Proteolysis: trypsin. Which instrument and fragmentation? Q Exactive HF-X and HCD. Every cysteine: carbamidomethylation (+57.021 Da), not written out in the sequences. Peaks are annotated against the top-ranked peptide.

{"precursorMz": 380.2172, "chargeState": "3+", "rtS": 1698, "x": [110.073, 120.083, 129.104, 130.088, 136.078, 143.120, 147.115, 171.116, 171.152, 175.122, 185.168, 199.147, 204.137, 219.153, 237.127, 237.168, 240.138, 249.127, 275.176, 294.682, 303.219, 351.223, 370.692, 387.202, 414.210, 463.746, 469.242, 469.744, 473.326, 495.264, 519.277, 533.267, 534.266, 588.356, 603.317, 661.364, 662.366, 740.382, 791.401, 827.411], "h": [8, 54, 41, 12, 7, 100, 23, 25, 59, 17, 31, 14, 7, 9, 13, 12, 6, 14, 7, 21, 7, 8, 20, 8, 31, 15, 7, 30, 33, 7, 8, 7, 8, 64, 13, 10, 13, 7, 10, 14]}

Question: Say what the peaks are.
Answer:
147.115	y1 +K
603.317	y5
740.382	y6 +H
370.692	y6^2
827.411	y7 +S
414.210	y7^2
463.746	y8^2 +V
129.104	y1-H2O
130.088	y1-NH3
185.168	a2
110.073	Imm-H

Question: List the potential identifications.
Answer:
1. LVVSHDNNLK (firm, 99%)

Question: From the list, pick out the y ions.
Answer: y1, y5, y6, y7 and y8.

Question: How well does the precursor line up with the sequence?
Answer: The calculated value is m/z 380.2120, and the resulting error is +13.6 ppm.